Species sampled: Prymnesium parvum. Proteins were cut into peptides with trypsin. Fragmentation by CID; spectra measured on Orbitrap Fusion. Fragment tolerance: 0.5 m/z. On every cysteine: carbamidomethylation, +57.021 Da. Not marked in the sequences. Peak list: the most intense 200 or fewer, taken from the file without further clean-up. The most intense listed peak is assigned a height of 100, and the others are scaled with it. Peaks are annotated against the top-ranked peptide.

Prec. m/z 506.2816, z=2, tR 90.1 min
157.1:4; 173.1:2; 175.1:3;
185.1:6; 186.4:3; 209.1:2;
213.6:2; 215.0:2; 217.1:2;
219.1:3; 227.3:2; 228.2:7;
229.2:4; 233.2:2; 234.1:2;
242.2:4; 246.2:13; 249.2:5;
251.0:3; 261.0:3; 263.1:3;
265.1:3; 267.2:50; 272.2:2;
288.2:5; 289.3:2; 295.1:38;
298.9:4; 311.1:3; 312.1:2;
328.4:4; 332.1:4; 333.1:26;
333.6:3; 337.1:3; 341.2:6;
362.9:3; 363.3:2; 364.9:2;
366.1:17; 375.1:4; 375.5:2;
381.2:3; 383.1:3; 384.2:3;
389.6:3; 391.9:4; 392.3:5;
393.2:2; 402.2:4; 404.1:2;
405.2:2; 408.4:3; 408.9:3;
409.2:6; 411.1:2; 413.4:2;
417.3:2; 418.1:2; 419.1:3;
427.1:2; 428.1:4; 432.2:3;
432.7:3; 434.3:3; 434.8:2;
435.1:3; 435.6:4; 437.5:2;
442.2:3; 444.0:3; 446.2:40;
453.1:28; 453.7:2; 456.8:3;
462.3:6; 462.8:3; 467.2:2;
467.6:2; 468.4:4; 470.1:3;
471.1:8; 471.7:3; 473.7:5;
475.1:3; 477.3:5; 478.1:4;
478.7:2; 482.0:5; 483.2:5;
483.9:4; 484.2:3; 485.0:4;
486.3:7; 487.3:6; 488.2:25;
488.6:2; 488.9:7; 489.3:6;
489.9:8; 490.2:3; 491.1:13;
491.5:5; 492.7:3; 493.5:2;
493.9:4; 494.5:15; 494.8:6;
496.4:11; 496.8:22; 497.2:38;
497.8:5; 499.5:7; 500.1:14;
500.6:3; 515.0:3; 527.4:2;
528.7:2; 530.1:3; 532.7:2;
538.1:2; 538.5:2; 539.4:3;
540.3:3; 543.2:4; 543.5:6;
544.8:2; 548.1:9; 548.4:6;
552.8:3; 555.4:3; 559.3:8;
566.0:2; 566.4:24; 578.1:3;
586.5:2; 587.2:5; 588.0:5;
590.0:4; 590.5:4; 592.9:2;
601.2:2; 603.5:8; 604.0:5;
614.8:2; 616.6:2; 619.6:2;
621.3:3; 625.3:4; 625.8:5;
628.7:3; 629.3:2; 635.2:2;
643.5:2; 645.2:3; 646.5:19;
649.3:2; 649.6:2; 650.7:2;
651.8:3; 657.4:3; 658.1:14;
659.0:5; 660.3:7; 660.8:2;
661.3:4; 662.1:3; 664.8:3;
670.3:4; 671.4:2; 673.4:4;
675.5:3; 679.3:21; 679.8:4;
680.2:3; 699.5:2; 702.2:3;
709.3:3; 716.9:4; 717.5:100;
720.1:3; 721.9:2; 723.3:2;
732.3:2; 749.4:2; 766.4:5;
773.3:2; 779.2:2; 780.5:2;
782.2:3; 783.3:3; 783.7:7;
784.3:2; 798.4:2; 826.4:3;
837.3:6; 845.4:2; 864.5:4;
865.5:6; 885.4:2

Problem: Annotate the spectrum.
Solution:
y1 175.1
y2 246.2
y3 333.1
y4 446.2
y5 559.3
y6 646.5
y7 717.5
b2 295.1
b3 366.1
b4 453.1
b5 566.4
b6 679.3
y6-17 629.3
a2 267.2
p-18^2 497.2

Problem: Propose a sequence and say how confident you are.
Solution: FFASLLSAR
Conf.: 0.99

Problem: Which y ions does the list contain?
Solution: y1, y2, y3, y4, y5, y6 and y7.

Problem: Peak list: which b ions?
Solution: b2, b3, b4, b5 and b6.